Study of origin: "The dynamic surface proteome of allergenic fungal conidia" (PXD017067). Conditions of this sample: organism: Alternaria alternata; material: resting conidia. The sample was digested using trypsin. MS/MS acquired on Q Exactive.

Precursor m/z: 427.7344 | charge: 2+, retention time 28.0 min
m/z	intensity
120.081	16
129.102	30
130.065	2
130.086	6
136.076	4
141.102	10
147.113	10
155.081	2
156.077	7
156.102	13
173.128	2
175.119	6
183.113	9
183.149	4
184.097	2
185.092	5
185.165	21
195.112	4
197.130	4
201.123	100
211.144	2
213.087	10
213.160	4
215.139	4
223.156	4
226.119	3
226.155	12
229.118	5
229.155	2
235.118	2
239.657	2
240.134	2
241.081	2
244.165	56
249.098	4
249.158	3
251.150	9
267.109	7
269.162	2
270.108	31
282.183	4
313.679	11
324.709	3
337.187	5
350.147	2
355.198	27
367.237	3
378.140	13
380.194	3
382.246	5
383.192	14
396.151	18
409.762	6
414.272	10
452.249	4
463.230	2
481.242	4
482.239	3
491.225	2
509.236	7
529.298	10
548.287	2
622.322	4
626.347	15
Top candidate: DIPDGLPK 98%
Modifications: none | Calculated monoisotopic mass: 853.4545 Da | Intensity explained: 52% | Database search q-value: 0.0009
Explained peaks:
mz,ion
147.113,y1
244.165,y2
414.272,y4
529.298,y5
626.347,y6
313.679,y6^2+
229.118,b2
129.102,y1-H2O
130.086,y1-NH3
226.155,y2-H2O
201.123,a2
270.108,int PDG
383.192,int IPDG